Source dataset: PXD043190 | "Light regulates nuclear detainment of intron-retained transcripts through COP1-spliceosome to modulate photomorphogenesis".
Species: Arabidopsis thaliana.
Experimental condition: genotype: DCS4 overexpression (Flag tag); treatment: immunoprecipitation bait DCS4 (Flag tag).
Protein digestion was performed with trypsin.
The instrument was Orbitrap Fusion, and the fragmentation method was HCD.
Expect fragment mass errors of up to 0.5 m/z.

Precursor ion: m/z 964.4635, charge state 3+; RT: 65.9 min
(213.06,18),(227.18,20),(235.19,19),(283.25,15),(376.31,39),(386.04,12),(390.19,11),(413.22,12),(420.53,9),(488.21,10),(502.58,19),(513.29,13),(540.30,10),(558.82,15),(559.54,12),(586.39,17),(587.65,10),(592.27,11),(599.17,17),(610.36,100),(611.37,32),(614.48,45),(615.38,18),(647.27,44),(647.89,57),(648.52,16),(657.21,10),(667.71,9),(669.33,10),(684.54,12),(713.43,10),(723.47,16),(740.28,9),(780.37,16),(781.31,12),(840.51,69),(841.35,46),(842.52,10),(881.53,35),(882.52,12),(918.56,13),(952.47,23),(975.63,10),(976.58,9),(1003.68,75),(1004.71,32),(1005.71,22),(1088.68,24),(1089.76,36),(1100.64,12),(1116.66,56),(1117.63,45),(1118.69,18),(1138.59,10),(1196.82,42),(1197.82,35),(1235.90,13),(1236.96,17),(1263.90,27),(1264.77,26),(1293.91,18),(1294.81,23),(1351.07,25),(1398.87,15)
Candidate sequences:
#1 RTENLPEYIFYDGPPFATGLPHYGH: 99%
Mods: none; Molecular formula: C136H187N33O38; Matched intensity: 64%; Cleavages seen: 15 of 24; Specificity: one end was not made by the enzyme
Labelled peaks:
y5	610.36
b8	1003.68
b7	840.51
b9	1116.66
b7 13C	841.35
b5	614.48
b9 13C	1117.63
y12++	647.27
y11	1196.82
y3	376.31
y8	881.53
y11 13C	1197.82
y5 13C	611.37
b8 13C	1004.71
b10	1263.90
b10 13C	1264.77
a9	1088.68
y9	952.47
b8++	502.58
y2	213.06
b5 13C	615.38
y12	1293.91
y11++	599.17
y7	780.37
y6	723.47
a11	1398.87
y4	513.29
y8 13C	882.52
a8	975.63